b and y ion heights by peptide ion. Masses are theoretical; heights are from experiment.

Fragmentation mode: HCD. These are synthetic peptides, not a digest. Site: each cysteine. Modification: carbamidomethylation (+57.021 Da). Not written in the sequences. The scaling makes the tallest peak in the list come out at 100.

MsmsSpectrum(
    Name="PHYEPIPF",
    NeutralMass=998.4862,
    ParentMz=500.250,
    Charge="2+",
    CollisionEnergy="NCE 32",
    Mz=[263.139,235.119,527.225,737.362,166.086,624.278,398.182,312.642],
    abundance=[100,35,32,17,16,16,9,3],
    assignment=["y2","b2","b4","b6","y1","b5","b3","b5^2+"]
)

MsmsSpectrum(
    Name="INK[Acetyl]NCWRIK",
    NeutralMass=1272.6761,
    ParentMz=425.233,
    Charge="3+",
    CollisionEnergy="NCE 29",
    Mz=[580.803,523.782,876.451,147.113,762.408,602.377,416.298,260.197,228.134,438.729,1014.494,381.708,507.751],
    abundance=[100,48,36,21,15,13,10,8,6,6,5,4,2],
    assignment=["y8^2+","y7^2+","y6","y1","y5","y4","y3","y2","b2","y6^2+","b7","y5^2+","b7^2+"]
)

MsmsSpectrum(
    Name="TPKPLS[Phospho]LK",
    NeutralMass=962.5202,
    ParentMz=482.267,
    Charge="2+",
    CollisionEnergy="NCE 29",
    Mz=[147.113,199.108,637.332,327.203,260.197,431.744,383.217,537.340],
    abundance=[100,66,49,40,24,20,10,9],
    assignment=["y1","b2","y5","b3","y2","y7^2+","y6^2+","b5"]
)

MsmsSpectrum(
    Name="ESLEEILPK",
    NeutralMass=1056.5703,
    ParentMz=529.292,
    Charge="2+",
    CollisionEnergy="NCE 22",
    Mz=[244.166,357.250,599.376,728.419,421.255,470.334,841.503,217.082,147.113,364.713,464.771,701.335,814.419,330.166,459.209,928.535,588.251],
    abundance=[100,47,44,36,23,19,14,9,6,3,3,3,3,2,2,2,1],
    assignment=["y2","y3","y5","y6","y7^2+","y4","y7","b2","y1","y6^2+","y8^2+","b6","b7","b3","b4","y8","b5"]
)

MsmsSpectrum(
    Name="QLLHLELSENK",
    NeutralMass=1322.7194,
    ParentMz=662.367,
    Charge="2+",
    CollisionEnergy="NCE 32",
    Mz=[261.156,832.441,969.500,485.254,719.357,242.150,1082.584,477.230,147.113,590.314,355.234,541.796,492.293,734.420,605.377,847.504,390.198,1063.578,598.338,1177.621,934.536],
    abundance=[100,90,80,76,62,55,55,45,42,38,33,21,18,18,17,12,10,10,8,8,4],
    assignment=["y2","y7","y8","y8^2+","y6","b2","y9","y4","y1","y5","b3","y9^2+","b4","b6","b5","b7","y3","b9","y10^2+","b10","b8"]
)

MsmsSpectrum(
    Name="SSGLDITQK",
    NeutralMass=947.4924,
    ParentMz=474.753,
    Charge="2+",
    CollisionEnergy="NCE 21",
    Mz=[774.436,175.071,604.330,431.237,376.219,717.414,232.093,345.177,489.303,147.113,387.721,460.204,861.468,275.171,573.288,359.211,802.394,674.336],
    abundance=[100,54,54,19,16,13,12,11,11,7,7,7,7,4,4,2,2,1],
    assignment=["y7","b2","y5","y8^2+","y3","y6","b3","b4","y4","y1","y7^2+","b5","y8","y2","b6","y6^2+","b8","b7"]
)

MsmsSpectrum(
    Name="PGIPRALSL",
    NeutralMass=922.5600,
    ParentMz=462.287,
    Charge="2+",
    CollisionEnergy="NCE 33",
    Mz=[656.409,826.515,155.081,769.493,268.166,705.441,132.102,219.134,592.357,792.473,353.224,396.740,559.356,296.682],
    abundance=[100,57,55,12,8,7,6,6,4,4,2,2,2,1],
    assignment=["y6","y8","b2","y7","b3","b7","y1","y2","b6","b8","b7^2+","b8^2+","y5","b6^2+"]
)

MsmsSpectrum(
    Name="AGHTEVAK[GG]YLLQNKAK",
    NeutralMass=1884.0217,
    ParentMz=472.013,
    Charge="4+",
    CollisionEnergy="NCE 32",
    Mz=[701.430,496.215,595.283,588.346,489.293,460.288,666.321,814.515,266.125,610.362,977.578,147.113,218.150,367.172,351.219,407.761,645.880,346.245,454.733,536.265,908.458,586.328,592.807,129.066,248.611,605.336,430.922,695.414,230.648,294.677,298.145,1071.522,333.664,759.936],
    abundance=[100,94,85,80,64,59,48,40,34,34,30,28,26,25,22,22,22,18,13,12,9,7,7,5,5,5,4,4,3,3,3,3,2,2],
    assignment=["y6","b5","b6","y5","y8^2+","y4","b7","y7","b3","y9^2+","y8","y1","y2","b4","y6^2+","y7^2+","y10^2+","y3","b8^2+","b9^2+","b8","y14^3+","b10^2+","b2","b5^2+","y15^3+","y10^3+","y11^2+","y4^2+","y5^2+","b6^2+","b9","b7^2+","y12^2+"]
)